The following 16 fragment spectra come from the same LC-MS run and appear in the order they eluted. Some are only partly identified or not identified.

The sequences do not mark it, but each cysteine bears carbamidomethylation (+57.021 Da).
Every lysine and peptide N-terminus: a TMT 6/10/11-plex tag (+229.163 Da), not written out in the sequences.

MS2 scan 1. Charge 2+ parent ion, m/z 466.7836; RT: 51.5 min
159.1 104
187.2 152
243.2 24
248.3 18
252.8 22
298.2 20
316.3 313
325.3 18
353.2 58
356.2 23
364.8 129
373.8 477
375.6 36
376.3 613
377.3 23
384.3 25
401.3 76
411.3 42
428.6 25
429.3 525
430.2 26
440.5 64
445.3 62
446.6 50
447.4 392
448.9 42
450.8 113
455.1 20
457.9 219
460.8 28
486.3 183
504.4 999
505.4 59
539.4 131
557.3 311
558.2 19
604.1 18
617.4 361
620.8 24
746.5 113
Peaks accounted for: none made
Putative peptide: not identified

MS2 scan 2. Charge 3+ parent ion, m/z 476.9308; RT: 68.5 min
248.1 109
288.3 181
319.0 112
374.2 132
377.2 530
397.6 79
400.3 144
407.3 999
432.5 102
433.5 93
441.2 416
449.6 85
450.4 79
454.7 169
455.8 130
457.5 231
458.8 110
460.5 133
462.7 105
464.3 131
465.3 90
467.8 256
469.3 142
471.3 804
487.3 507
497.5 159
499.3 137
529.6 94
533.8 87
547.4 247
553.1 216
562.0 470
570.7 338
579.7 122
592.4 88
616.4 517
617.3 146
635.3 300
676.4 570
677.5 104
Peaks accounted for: 374.2 y3; 487.3 y4; 616.4 y5; 377.2 y6++; 400.3 b2; 547.4 b3; 676.4 b4; 407.3 b5++; 592.4 b8++; 469.3 y4-H2O; 471.3 p-H2O+++; 617.3 y5 13C; 677.5 b4 13C
Putative peptide: VAFEHELQAR, probability 95%

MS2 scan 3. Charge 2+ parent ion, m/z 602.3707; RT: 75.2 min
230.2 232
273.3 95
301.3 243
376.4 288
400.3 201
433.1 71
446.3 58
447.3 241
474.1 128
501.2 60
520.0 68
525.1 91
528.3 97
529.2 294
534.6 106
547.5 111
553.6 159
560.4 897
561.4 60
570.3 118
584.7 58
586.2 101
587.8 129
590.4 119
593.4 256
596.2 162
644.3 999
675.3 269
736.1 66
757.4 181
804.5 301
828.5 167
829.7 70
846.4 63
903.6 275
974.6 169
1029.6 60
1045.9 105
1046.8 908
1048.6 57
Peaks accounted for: 376.4 y1; 447.3 y2; 560.4 y3; 675.3 y4; 903.6 y6; 301.3 b1; 529.2 b3; 644.3 b4; 757.4 b5; 828.5 b6; 273.3 a1; 593.4 p-H2O++; 561.4 y3 13C; 829.7 b6 13C
Putative peptide: ADLDLAK, probability 80%

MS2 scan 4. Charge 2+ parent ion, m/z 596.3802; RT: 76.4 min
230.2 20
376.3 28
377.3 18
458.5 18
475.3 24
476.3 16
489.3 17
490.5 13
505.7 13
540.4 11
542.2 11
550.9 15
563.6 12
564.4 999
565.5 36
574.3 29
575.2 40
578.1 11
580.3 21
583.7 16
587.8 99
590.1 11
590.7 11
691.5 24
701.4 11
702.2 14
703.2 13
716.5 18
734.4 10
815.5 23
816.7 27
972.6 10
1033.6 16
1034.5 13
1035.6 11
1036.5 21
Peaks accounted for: none made
Putative peptide: no confident match

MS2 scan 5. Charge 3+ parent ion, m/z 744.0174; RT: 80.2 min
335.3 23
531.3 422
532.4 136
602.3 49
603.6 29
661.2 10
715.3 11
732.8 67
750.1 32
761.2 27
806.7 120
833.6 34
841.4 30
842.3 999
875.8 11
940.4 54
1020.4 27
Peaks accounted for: none made
Putative peptide: unidentified

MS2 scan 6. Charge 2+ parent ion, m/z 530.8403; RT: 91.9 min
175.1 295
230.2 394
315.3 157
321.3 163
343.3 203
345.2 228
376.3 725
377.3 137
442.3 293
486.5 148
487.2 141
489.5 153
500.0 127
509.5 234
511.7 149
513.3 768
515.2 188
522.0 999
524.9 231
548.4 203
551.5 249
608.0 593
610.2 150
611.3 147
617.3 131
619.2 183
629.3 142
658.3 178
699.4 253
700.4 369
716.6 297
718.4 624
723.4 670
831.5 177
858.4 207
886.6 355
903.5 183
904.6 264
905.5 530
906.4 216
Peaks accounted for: 175.1 y1; 548.4 y4; 619.2 y5; 718.4 y6; 343.3 b1; 442.3 b2; 513.3 b3; 723.4 b5; 886.6 b6; 315.3 a1; 522.0 p-H2O++
Putative peptide: LVAPLYR, probability 95%

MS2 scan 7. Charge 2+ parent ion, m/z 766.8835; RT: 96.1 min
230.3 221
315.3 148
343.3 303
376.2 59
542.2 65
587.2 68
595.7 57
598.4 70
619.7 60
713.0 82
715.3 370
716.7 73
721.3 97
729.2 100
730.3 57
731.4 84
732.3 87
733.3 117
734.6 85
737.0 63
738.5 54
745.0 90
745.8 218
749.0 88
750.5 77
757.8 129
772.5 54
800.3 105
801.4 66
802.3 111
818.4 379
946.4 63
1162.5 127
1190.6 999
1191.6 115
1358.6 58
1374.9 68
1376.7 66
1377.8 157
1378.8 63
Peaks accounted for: 818.4 y7; 1190.6 y10; 595.7 y10++; 343.3 b1; 715.3 b4; 1162.5 b8; 1358.6 b10; 542.2 y5-NH3; 800.3 y7-H2O; 315.3 a1; 946.4 a6; 757.8 p-H2O++; 1191.6 y10 13C
Putative peptide: LPCDVCGMPVR, probability 70%

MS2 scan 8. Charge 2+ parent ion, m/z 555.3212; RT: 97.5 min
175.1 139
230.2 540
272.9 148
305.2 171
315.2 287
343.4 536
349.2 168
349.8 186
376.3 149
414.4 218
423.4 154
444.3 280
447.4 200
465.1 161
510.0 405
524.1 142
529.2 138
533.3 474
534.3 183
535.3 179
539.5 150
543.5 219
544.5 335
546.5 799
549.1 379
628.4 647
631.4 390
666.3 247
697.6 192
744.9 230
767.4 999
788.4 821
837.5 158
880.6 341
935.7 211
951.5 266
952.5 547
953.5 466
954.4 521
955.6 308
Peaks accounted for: 175.1 y1; 666.3 y5; 767.4 y6; 343.4 b1; 444.3 b2; 628.4 b4; 788.4 b5; 305.2 y2-NH3; 465.1 y3-NH3; 539.5 b3-H2O; 315.2 a1; 529.2 a3; 546.5 p-H2O++
Putative peptide: LTIACFR, probability 80%

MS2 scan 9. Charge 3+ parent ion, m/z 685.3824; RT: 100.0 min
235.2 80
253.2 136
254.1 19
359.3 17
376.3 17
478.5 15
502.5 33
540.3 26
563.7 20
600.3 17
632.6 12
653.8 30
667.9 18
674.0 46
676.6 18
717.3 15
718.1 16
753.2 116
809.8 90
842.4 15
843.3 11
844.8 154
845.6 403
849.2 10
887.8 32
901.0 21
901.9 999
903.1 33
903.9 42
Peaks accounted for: 253.2 y2; 753.2 b10++; 809.8 b11++; 844.8 b12++; 901.9 b13++; 235.2 y2-H2O
Putative peptide: EPAEADKYAAIAIPH, probability 95%

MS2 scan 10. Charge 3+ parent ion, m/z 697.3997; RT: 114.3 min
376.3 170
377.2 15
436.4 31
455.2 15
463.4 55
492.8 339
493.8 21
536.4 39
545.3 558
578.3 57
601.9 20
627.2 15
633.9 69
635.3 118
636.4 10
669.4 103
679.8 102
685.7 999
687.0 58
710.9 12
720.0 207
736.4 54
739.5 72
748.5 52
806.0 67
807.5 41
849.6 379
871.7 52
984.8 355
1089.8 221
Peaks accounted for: none made
Putative peptide: no peptide assigned

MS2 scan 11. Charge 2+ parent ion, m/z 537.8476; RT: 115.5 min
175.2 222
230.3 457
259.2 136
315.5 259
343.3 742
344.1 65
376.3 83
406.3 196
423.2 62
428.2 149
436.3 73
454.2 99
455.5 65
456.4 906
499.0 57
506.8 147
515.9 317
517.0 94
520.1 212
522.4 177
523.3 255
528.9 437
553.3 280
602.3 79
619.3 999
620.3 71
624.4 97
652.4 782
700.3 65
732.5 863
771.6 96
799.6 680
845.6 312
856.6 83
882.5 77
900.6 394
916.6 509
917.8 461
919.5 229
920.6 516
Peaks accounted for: 175.2 y1; 423.2 y3; 522.4 y4; 619.3 y5; 732.5 y6; 343.3 b1; 456.4 b2; 553.3 b3; 652.4 b4; 799.6 b5; 900.6 b6; 259.2 y2-NH3; 406.3 y3-NH3; 602.3 y5-NH3; 882.5 b6-H2O; 771.6 a5; 528.9 p-H2O++; 620.3 y5 13C
Putative peptide: LLPVFTR, probability 95%

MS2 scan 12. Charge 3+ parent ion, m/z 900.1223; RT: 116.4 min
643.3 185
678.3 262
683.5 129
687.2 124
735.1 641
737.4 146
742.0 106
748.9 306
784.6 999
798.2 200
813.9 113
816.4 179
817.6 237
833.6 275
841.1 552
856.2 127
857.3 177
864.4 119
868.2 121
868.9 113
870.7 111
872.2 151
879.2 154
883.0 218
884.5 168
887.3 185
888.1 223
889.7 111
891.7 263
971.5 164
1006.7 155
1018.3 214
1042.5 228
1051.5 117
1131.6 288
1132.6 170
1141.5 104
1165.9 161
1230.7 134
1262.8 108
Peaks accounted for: 687.2 y6; 887.3 y8; 1018.3 y9; 1131.6 y10; 1230.7 y11; 864.4 y16++; 737.4 b5; 971.5 b7; 678.3 b11++; 735.1 b12++; 784.6 b13++; 841.1 b14++; 1006.7 b17++; 1042.5 b18++; 1165.9 b20++; 1262.8 b22++; 816.4 y7 or b6-H2O; 1132.6 y10 13C
Putative peptide: GFATMPHQGQALVLMAEACSPPR, probability 99%

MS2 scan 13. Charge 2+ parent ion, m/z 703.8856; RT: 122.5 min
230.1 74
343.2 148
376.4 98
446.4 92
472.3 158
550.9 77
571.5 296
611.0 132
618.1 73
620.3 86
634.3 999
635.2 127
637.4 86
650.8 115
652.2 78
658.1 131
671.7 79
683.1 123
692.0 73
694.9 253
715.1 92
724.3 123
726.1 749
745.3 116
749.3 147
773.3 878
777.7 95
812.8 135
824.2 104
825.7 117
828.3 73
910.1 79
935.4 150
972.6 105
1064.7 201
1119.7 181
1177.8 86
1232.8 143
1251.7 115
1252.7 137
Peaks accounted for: 634.3 y5; 749.3 y6; 935.4 y7; 1064.7 y8; 343.2 b1; 472.3 b2; 773.3 b4; 972.6 b6; 694.9 p-H2O++; 635.2 y5 13C
Putative peptide: LEWDQAFIR, probability 98%

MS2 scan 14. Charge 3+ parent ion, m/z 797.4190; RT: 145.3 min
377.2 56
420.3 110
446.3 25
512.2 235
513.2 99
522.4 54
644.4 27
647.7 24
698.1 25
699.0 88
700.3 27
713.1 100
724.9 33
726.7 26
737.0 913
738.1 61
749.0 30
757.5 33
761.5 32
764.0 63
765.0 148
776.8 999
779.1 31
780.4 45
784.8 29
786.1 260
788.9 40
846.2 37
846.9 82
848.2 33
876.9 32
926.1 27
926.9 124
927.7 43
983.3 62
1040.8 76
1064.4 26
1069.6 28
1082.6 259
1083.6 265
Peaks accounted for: none made
Putative peptide: unidentified

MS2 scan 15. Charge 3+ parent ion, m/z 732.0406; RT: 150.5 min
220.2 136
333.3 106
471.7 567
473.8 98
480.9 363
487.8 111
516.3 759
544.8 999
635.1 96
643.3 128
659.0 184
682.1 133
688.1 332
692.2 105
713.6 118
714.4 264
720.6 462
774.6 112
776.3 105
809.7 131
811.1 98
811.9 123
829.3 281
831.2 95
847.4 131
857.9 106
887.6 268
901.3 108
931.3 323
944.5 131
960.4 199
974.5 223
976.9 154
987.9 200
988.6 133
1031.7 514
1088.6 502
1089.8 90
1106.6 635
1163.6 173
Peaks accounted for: none made
Putative peptide: no peptide assigned

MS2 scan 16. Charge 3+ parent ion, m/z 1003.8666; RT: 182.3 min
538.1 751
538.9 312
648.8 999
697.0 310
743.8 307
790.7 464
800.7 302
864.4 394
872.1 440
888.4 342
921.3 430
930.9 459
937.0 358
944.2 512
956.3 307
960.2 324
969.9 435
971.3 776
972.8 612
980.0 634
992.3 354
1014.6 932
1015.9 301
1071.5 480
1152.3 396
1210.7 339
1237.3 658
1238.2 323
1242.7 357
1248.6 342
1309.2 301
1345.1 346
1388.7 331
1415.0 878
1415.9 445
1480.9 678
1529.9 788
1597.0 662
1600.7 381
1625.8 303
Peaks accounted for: 538.1 y4; 956.3 y8; 1529.9 y13; 1600.7 y14; 969.9 y18++; 1014.6 b8; 1071.5 b9; 1480.9 b14; 971.3 b18++; 1345.1 b25++; 538.9 y4 13C
Putative peptide: TLEGLTGLGPGALADPFTLTM(ox)VADTFR, probability 90%

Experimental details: The biological source of the sample is Paratrimastix pyriformis. The sample: material: cells; tmt channels: differential centrifugation subcellular fractions (LOPIT). The sample was digested using trypsin. Fragmentation by CID; spectra measured on Orbitrap Fusion. Expect fragment mass errors of up to 0.5 m/z.